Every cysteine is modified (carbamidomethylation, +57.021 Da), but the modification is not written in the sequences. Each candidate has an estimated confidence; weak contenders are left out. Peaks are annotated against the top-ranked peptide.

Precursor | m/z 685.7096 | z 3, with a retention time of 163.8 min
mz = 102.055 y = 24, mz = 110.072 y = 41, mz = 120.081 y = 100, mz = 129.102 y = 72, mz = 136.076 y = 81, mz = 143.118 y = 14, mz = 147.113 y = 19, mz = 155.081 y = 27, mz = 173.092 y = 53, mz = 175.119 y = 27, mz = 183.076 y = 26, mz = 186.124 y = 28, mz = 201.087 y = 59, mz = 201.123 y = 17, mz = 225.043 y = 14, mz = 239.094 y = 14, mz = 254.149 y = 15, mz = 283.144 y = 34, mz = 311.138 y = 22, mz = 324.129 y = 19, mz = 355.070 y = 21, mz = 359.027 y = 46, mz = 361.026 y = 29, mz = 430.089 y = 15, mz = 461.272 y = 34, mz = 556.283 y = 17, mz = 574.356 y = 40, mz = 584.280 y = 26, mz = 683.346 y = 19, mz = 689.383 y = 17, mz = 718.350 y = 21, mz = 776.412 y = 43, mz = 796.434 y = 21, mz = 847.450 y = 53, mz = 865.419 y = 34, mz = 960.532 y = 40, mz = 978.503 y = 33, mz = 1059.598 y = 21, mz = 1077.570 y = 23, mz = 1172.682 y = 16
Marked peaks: Imm-F at 120.081, y1-H2O at 129.102, b2 at 201.087, a2 at 173.092, y8 at 847.450, y7 at 776.412, Imm-H at 110.072, y5 at 574.356, y9 at 960.532, y4 at 461.272, b8-H2O at 865.419, b9-H2O at 978.503, internal GK at 186.124, b2-H2O at 183.076, a1 at 102.055, b10-H2O at 1077.570, y10 at 1059.598, b7-H2O at 718.350, internal DAH at 324.129, y1 at 147.113, y6 at 689.383, y11 at 1172.682
Matches:
1. EAVLDAHFLVLASDLGKEK, probability 99%
Theoretical neutral mass: 2054.1048 Da | Taxon: Homo sapiens

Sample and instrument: Sample origin: Homo sapiens. Sample details: material: peripheral blood mononuclear cells; treatment: inflammatory stimulation; extract: nuclear proteins; method: Q Exactive LC-MS/MS. Proteolysis: trypsin. Precursors were fragmented using HCD.